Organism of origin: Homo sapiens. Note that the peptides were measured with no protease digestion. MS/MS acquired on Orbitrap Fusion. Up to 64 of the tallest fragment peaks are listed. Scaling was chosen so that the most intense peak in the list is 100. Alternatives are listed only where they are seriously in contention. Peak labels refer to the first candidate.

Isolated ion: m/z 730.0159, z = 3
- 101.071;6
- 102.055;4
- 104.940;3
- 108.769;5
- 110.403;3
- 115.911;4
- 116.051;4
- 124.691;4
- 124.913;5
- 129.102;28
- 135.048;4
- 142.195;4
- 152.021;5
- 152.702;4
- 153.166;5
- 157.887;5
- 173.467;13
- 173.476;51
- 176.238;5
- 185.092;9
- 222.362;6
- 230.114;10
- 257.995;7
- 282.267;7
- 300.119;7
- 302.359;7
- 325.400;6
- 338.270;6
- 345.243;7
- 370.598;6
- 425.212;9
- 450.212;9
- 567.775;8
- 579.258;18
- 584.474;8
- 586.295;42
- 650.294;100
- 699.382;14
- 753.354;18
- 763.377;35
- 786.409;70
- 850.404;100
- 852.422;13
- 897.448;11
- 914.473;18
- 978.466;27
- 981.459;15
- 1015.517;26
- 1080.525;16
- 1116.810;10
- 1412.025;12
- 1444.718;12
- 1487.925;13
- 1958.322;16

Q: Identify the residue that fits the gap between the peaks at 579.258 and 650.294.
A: The spacing of 71.036 matches alanine (A), whose residue mass is 71.037.

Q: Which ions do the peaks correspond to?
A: y3 +QM[+15.9949]R (450.212), y4 +E (579.258), y5 +A (650.294), y6 +L (763.377), y7 +S (850.404), y8 +Q (978.466), b3 +DPS (300.119), b8 (753.354), b9 +V (852.422), b10 +E (981.459), y5-64 (586.295), y6-64 (699.382), y7-64 (786.409), y8-64 (914.473), y9-64 (1015.517), a2 (185.092), internal TQ (230.114), internal PGGNV (425.212), Q immonium (101.071), E immonium (102.055)

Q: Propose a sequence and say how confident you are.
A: DPSKPGGNVEGATQSLAEQM[+15.9949]R (very strong, 99%)

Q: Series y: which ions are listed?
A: y3, y4, y5, y6, y7 and y8.

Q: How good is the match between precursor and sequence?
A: A theoretical m/z of 730.0148 puts the error at +1.5 ppm.

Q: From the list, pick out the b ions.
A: b3, b8, b9 and b10.